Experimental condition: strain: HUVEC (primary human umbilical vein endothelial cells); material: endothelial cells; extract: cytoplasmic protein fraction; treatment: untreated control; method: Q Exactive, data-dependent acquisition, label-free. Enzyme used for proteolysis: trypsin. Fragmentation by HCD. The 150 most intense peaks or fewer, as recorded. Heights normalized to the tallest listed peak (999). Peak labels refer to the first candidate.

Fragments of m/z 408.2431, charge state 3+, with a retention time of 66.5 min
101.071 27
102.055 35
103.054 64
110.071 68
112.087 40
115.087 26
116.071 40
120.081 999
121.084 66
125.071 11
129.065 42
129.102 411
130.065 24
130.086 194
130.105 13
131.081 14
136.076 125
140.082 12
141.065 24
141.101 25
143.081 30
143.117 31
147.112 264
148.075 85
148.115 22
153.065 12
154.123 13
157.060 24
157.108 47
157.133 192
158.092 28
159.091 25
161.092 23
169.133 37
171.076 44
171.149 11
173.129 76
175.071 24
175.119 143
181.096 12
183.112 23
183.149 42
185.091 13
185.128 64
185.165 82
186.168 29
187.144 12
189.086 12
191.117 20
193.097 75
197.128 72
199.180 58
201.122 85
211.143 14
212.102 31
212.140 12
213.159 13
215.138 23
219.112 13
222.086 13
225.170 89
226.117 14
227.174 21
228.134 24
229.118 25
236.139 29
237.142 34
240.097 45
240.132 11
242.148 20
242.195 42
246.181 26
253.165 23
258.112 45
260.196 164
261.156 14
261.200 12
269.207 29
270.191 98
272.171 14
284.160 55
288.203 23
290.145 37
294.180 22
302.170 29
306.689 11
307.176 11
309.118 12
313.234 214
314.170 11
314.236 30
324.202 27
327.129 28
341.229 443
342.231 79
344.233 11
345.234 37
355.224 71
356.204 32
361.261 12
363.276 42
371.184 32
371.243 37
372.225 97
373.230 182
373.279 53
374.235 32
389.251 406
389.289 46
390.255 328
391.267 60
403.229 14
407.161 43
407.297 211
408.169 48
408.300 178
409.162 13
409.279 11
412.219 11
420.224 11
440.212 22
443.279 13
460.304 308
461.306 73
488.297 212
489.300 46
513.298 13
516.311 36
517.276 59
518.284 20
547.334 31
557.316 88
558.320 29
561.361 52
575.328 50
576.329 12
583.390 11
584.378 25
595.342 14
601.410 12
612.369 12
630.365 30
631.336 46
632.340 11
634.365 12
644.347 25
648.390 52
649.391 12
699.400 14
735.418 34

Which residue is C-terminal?
K = lysine.

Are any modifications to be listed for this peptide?
No, nothing to report.

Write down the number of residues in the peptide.
A total of 11 residues.

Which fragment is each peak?
immonium R-NH3 at 112.087 | immonium F at 120.081 | immonium F 13C at 121.084 | y1-H2O at 129.102 | y1-NH3 at 130.086 | y1-H2O 13C at 130.105 | y1 at 147.112 | y1 13C at 148.115 | internal SS-H2O at 157.060 | internal IA-CO at 157.133 | internal ST-CO at 161.092 | internal ST-H2O at 171.076 | internal SL-CO at 173.129 | internal SS at 175.071 | internal SL-H2O at 183.112 | internal IA at 185.128 | y3++ at 187.144 | internal ST at 189.086 | internal AF-CO at 191.117 | internal LL-CO at 199.180 | internal SL at 201.122 | internal AF at 219.112 | internal LL at 227.174 | b4-NH3++ at 236.139 | a2 at 242.195 | b2-NH3 at 253.165 | y2 at 260.196 | y2 13C at 261.200 | b2 at 270.191 | internal TSL-H2O at 284.160 | internal TSL at 302.170 | a3 at 313.234 | a3 13C at 314.236 | b3-NH3 at 324.202 | b3 at 341.229 | b3 13C at 342.231 | y3 at 373.279 | a4 at 460.304 | a4 13C at 461.306 | b4 at 488.297 | b4 13C at 489.300 | a5 at 547.334 | b5-H2O at 557.316 | b5-H2O 13C at 558.320 | y5 at 561.361 | b5 at 575.328 | b5 13C at 576.329 | b6-H2O at 644.347 | y6 at 648.390 | y6 13C at 649.391 | y7 at 735.418

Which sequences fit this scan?
1) RIAFSSTSLLK (very high)

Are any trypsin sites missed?
The peptide has 1, after R1.

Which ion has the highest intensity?
The ion immonium F gives the peak at m/z 120.081; it corresponds to the immonium ion of phenylalanine.

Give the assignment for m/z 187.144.
That's y3++ at m/z 187.144, in other words the last 3 residues (LLK), charge 2+.

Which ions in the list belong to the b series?
b2, b3, b4 and b5.